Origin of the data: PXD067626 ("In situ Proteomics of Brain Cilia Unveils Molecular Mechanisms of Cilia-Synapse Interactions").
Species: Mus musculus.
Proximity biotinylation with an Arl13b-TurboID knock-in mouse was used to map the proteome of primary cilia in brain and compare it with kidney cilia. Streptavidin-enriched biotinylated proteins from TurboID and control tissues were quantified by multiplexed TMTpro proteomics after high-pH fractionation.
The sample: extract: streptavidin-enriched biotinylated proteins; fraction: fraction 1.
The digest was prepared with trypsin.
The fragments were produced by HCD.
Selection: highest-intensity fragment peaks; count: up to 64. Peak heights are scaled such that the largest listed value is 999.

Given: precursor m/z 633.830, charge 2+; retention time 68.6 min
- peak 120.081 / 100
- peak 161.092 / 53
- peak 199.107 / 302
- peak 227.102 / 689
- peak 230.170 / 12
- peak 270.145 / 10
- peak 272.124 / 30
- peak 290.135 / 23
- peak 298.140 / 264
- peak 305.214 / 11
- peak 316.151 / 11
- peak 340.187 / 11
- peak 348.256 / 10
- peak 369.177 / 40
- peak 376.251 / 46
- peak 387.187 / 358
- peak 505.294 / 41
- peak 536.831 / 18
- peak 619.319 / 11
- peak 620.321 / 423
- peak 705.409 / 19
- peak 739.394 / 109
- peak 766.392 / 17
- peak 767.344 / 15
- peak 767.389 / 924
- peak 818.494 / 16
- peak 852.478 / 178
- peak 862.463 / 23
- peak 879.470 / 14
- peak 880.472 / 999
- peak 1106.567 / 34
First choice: [TMTpro]-AEDFLPEAA (99%)
Modifications: a TMTpro tag on the N-terminus
Formula: C51[13C]7H88N10[15N]2O19
Calculated monoisotopic mass: 1265.6464 Da
Explained intensity: 97%
From protein: Bridge-like lipid transfer protein family member 3B (Bltp3b, A2RSJ4)
Residues: 1048-1056
Assigned peaks:
ion	m/z
y2	161.092
y3	290.135
y4	387.187
b1	376.251
b2	505.294
b3	620.321
b4	767.389
b5	880.472
b7	1106.567
y3-H2O	272.124
y4-H2O	369.177
b5-H2O	862.463
a1	348.256
a4	739.394
a5	852.478
PE-CO internal	199.107
PE internal	227.102
PEA internal	298.140
LPE internal	340.187
imm. F	120.081
intact tag	305.214